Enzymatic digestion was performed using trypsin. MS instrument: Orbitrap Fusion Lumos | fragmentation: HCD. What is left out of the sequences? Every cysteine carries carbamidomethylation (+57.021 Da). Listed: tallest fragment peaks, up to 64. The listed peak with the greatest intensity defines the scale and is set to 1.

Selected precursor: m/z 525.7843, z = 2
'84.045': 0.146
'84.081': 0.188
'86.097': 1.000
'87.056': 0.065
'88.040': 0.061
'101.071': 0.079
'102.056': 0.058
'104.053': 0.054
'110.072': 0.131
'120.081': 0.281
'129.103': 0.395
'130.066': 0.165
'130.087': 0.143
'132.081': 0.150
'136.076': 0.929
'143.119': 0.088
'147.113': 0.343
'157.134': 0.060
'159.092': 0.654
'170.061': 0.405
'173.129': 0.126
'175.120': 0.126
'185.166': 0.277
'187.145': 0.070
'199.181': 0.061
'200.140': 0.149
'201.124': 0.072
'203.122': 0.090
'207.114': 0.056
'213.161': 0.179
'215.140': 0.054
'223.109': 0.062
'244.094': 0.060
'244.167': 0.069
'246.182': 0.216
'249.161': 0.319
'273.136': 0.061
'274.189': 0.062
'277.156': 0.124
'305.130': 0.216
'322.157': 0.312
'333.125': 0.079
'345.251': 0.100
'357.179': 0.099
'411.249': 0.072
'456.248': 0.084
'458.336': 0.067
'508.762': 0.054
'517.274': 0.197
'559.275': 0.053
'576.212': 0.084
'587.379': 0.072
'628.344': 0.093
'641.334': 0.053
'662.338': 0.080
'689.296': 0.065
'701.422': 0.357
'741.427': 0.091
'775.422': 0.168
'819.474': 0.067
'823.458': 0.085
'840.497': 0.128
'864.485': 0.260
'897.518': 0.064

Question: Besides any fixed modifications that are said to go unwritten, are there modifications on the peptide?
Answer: The answer is no.

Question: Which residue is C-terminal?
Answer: That is lysine (K).

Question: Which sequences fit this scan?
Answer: WYNELVVK
Confidence: 0.99

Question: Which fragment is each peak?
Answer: 84.045 -> imm(E-H2O), 84.081 -> imm(K-NH3), 86.097 -> imm(L/I), 87.056 -> imm(N), 102.056 -> imm(E), 129.103 -> y(1)-H2O, 130.087 -> y(1)-NH3, 136.076 -> imm(Y), 147.113 -> y(1), 159.092 -> imm(W), 185.166 -> internal-LV-CO, 213.161 -> internal-LV, 244.094 -> internal-NE, 246.182 -> y(2), 322.157 -> a(2), 345.251 -> y(3), 357.179 -> internal-NEL, 456.248 -> internal-NELV, 458.336 -> y(4), 517.274 -> parent-NH3++, 576.212 -> b(4)-NH3, 587.379 -> y(5), 689.296 -> b(5)-NH3, 701.422 -> y(6), 864.485 -> y(7)

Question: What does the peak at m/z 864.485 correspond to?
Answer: m/z 864.485 is y(7): the last 7 residues (YNELVVK), charge 1+.

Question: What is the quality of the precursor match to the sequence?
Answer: The calculated m/z is 525.7846, so the error is -0.5 ppm.